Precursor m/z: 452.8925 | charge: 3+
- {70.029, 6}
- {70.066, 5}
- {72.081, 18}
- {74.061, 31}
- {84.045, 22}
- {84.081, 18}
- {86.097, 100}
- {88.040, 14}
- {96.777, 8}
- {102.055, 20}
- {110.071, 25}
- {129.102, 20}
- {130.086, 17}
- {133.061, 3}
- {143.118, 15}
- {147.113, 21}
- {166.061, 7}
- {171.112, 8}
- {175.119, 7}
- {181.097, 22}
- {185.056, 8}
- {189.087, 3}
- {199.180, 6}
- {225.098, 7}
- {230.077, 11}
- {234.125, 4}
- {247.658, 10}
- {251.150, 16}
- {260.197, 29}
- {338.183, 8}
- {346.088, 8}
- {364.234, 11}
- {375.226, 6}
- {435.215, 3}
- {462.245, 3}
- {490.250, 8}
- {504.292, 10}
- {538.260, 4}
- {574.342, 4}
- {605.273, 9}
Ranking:
#1 ILHSAETDDDLK (confidence 0.98)
Formula: C57H93N15O23 | Calculated monoisotopic mass: 1355.6569 Da | Precursor error: -0.9 ppm | Cleavages seen: 6 of 11 | From protein: Glutamate synthase [NADPH] large chain (gltB, P09831) | Position in protein: 406-417 | Precursor neutral mass: 1355.656 Da
Peak labels:
y1 147.11
y1^2+ 74.06
y2 260.20
y3 375.23
y4 490.25
y5 605.27
b3 364.23
y1-H2O 129.10
y1-NH3 130.09
b5-H2O 504.29
a2 199.18
internal-HS 225.10
internal-LH 251.15
internal-LHS 338.18
internal-DDD 346.09
imm E-H2O 84.05
imm K-NH3 84.08
imm L/I 86.10
imm D 88.04
imm E 102.06
imm H 110.07

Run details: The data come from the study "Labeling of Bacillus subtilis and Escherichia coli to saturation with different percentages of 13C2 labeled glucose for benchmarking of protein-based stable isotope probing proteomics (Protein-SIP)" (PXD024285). The study's record names Escherichia coli and Bacillus subtilis subsp. subtilis 6051-HGW. Sample conditions: strain: K12; material: cells; medium: M9 minimal medium with glucose; treatment: glucose-2-13C labeling; dose: 0% 13C2 glucose (natural abundance). The peptides come from proteins digested with trypsin. Fragmentation was carried out by HCD, with Q Exactive Plus as the instrument.